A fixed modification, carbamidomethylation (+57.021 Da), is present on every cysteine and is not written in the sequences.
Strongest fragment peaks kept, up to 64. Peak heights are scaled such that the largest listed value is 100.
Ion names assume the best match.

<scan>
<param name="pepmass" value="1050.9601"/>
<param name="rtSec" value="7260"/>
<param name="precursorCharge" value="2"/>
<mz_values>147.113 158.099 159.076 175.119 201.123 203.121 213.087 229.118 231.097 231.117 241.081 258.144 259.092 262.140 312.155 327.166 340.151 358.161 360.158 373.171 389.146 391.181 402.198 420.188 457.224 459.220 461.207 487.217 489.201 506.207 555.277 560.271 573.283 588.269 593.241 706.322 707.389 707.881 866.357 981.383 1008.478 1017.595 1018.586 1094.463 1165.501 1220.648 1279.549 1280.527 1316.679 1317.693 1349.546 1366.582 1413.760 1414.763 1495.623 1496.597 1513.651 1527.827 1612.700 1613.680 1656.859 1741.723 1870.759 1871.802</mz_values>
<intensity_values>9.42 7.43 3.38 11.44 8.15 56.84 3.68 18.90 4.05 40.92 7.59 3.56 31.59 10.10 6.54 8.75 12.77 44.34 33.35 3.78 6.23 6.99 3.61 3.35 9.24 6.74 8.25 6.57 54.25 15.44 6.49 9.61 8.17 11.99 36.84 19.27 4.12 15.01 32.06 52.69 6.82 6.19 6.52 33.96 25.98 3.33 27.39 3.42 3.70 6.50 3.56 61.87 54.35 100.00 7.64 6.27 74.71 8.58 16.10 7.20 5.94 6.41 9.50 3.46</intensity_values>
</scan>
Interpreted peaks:
mz,ion
147.113,y1
201.123,LS internal
203.121,a2
229.118,VE internal
231.097,EE-CO internal
231.117,b2
241.081,EE-H2O internal
259.092,EE internal
262.140,y2
340.151,VEE-H2O internal
358.161,VEE internal
360.158,b3
373.171,y3-H2O
389.146,IDC internal
391.181,y3
420.188,FSNA internal
461.207,a4
489.201,b4
506.207,y4
560.271,a5
588.269,b5
593.241,y5
706.322,y6
866.357,y7
981.383,y8
1094.463,y9
1165.501,y10
1279.549,y11
1349.546,y12-NH3
1366.582,y12
1495.623,y13-H2O
1513.651,y13
1612.700,y14
Proposed peptide: MVEEVFSNAIDCLSDEDK
Reliability: 99%
Other contenders: -
Theoretical neutral mass: 2099.9027 Da; Mass error: +1.4 ppm; Explained intensity: 70%; Cleavages seen: 16 of 17; Protein match: Exosome RNA helicase MTR4 (MTREX, P42285); Residues: 419-436; Organism: Homo sapiens

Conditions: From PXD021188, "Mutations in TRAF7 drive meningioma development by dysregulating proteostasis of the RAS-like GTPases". Sample species: Homo sapiens. Experimental condition: material: primary meningeal cells; extract: tryptic digest, total proteome. For digestion, trypsin was used. Instrument for these spectra: Q Exactive HF.